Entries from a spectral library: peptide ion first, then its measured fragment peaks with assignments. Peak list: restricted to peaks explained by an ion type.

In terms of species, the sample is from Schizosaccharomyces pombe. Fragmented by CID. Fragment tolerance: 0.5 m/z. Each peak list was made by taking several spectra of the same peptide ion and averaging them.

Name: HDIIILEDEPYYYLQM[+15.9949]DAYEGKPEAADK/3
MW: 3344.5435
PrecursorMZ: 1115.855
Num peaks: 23
348.20 23 b3-H2O
479.30 34 b4
592.40 19 b5
630.30 53 y6
705.60 18 b6
815.50 29 y8
944.60 23 y9
949.60 33 b8
1078.60 36 b9
1134.90 17 y19(2+)
1190.10 17 y20-H2O(2+)
1199.10 41 y20(2+)
1256.90 65 y21(2+)
1321.40 80 y22(2+)
1358.70 16 b22(2+)
1377.70 86 y23(2+)
1434.30 100 y24(2+)
1490.80 56 y25(2+)
1501.70 25 b12
1502.80 16 b12 iso1
1547.00 40 y26(2+)
1605.00 15 y27(2+)
1777.80 13 b14
Match probability: 99%

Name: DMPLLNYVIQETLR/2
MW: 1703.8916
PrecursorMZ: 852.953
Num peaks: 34
288.10 3 y2
389.20 5 y3
457.30 3 b4
500.20 2 y4-H2O
518.30 16 y4
570.30 8 b5
628.40 3 y5-H2O
646.40 25 y5
647.50 2 y5 iso1
684.20 5 b6
730.10 100 y12(2+)
759.40 31 y6
795.50 4 y13(2+)
830.30 10 b7-NH3
840.50 3 y7-H2O
928.40 2 b8-H2O
929.20 9 b8-NH3
946.40 6 b8
947.50 2 b8 iso1
1021.60 14 y8
1041.40 3 b9-H2O
1042.40 10 b9-NH3
1059.60 12 b9
1060.50 4 b9 iso1
1135.50 26 y9
1136.40 5 y9 iso1
1170.50 2 b10-NH3
1187.60 9 b10
1188.60 2 b10 iso1
1248.60 9 y10
1316.60 7 b11
1400.50 3 b12-NH3
1417.60 10 b12
1458.70 3 y12
Match probability: 99%

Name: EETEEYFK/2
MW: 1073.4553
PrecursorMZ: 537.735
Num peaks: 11
241.00 8 b2-H2O
294.20 30 y2
342.10 19 b3-H2O
360.10 9 b3
408.70 32 y6(2+)
457.30 56 y3
568.30 9 y4-H2O
586.30 100 y4
587.40 21 y4 iso1
715.30 26 y5
816.40 20 y6
Match probability: 99%

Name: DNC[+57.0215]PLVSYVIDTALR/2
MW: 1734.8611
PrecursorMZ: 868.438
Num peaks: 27
390.20 10 b3
460.30 12 y4
575.40 25 y5
576.40 8 y5 iso1
583.20 11 b5-NH3
600.30 6 b5
665.00 6 y12-H2O(2+)
682.30 28 b6-NH3
683.30 8 b6-NH3 iso1
688.40 24 y6
699.30 26 b6
754.00 27 y13(2+)
768.30 5 b7-H2O
769.20 7 b7-NH3
786.20 8 b7
787.40 28 y7
811.20 10 y14(2+)
859.40 11 p-H2O(2+)
950.60 27 y8
1031.40 10 b9-NH3
1037.50 100 y9
1038.60 32 y9 iso1
1048.40 11 b9
1136.70 18 y10
1144.60 9 b10-NH3
1346.70 64 y12
1347.80 25 y12 iso1
Match probability: 99%